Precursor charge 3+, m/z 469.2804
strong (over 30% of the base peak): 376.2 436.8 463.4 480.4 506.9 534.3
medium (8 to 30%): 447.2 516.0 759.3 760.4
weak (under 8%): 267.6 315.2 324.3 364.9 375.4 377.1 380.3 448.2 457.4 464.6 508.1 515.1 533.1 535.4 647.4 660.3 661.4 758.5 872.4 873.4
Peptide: [+229.1629]-VDSEVLSAK[+229.1629]
Confidence: 0.99
Molecular formula: C56[13C]8H110N12[15N]2O20
Calculated monoisotopic mass: 1404.8230 Da
Precursor error: -2.6 ppm
Matched intensity: 97%
Backbone bonds with an ion: 5 of 8
Stretches of unproven order: V1-E4
Matched peaks:
267.6	y3(2+)
315.2	y4-H2O(2+)
324.3	y4(2+)
376.2	y1
377.1	y1+i
380.3	b5(2+)
436.8	b6(2+)
447.2	y2
448.2	y2+i
463.4	prec-H2O(3+)
480.4	b7(2+)
506.9	b8-H2O(2+)
516.0	b8(2+)
534.3	y3
535.4	y3+i
647.4	y4
660.3	b4
661.4	b4+i
759.3	b5
760.4	b5+i
872.4	b6
873.4	b6+i

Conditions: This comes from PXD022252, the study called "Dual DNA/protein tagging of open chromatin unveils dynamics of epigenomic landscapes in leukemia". The sample material stems from Homo sapiens. Biotin-labelled nuclear lysates enriched on streptavidin beads, on-bead LysC/trypsin digestion, TMT labelling, pooling, basic reversed-phase fractionation into 24 fractions; nanoLC on Accucore C18, Orbitrap Fusion with SPS-MS3 TMT quantification. The sample: material: nuclear lysate; extract: streptavidin enrichment of biotin-tagged chromatin proteins. Digestion protease: trypsin. Recorded with CID fragmentation (instrument: LTQ Orbitrap). Fragment m/z values are accurate only to about 0.5.